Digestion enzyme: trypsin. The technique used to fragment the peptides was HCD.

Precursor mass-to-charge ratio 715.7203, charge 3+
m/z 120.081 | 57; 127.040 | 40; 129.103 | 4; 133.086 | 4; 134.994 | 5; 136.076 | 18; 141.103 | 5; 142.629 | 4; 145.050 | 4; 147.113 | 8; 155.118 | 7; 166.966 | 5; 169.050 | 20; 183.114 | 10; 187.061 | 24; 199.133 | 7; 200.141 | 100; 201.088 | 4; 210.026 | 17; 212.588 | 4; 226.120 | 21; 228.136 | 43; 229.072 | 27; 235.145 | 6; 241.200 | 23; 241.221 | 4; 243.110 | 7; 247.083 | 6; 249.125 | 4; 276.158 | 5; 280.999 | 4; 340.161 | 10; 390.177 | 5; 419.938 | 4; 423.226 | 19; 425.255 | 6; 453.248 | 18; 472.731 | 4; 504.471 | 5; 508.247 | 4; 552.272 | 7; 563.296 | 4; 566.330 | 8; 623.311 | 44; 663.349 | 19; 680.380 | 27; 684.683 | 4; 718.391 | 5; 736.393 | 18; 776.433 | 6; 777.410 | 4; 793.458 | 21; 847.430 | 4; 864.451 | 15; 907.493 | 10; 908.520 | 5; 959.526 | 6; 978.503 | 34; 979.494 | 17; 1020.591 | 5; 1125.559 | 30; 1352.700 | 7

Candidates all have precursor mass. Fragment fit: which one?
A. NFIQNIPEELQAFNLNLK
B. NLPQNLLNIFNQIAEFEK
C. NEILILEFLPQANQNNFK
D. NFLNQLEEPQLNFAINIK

Answer: B

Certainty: confident, 98%
Annotation: 200.141 (a(2)), 120.081 (Imm-F), 623.311 (y(5)), 228.136 (b(2)), 978.503 (y(8)), 1125.559 (y(9)), 680.380 (b(6)), 793.458 (b(7)), 226.120 (int(PQ)), 663.349 (b(6)-17), 423.226 (y(3)), 453.248 (b(4)), 736.393 (y(6)), 864.451 (y(7)), 340.161 (int(PQN)), 907.493 (b(8)), 566.330 (int(PQNLL)), 147.113 (y(1)), 552.272 (y(4)), 243.110 (int(QN)), 1352.700 (y(11)), 959.526 (y(16)^2), 425.255 (a(4)), 776.433 (b(7)-17), 718.391 (y(6)-18), 276.158 (y(2)), 390.177 (int(FNQ)), 1020.591 (b(9)), 201.088 (int(AE)), 847.430 (y(7)-17), 563.296 (y(9)^2), 129.103 (y(1)-18)